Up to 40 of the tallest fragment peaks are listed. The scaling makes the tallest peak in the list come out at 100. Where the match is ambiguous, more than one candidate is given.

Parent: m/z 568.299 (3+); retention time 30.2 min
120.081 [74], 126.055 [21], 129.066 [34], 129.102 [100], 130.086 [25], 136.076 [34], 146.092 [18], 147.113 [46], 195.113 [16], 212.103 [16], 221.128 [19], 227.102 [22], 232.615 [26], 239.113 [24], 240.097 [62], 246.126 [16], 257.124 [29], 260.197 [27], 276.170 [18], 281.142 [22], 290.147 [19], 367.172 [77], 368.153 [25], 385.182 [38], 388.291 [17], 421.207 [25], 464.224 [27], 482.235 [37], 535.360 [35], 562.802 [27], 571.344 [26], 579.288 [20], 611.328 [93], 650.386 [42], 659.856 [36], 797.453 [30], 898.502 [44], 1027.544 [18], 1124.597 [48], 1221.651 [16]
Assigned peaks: 147.113 [y1], 260.197 [y2], 388.291 [y3], 535.360 [y4], 650.386 [y5], 797.453 [y6], 898.502 [y7], 1027.544 [y8], 1124.597 [y9], 562.802 [y9²⁺], 1221.651 [y10], 611.328 [y10²⁺], 659.856 [y11²⁺], 257.124 [b2], 385.182 [b3], 482.235 [b4], 579.288 [b5], 129.102 [y1-H2O], 130.086 [y1-NH3], 239.113 [b2-H2O], 240.097 [b2-NH3], 367.172 [b3-H2O], 368.153 [b3-NH3], 464.224 [b4-H2O], 195.113 [int(PP)], 227.102 [int(PE)], 276.170 [int(FK)], 421.207 [int(PPPE)], 120.081 [imm F]
First choice: QQQPPPETFDFKIK
Probability correct: 99%
Mods: none | Elemental formula: C79H119N19O23 | Monoisotopic mass: 1701.8726 Da | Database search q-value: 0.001 | Order not shown by the fragments: none

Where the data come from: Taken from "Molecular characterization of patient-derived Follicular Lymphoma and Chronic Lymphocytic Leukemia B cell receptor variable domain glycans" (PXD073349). The sample material stems from Homo sapiens. The study characterises N-glycans occupying variable domain glycosylation sites of B cell receptors from patient-derived follicular lymphoma tumours, with chronic lymphocytic leukemia B cell clones as comparators. Immunoglobulins (IgG and IgM BCRs) were separated on gels and bands were digested and analysed by glycopeptide LC-MS; molecular dynamics relates glycan processing to site accessibility. Protein digestion was performed with trypsin. The experiment used Orbitrap Exploris 480 as its mass spectrometer.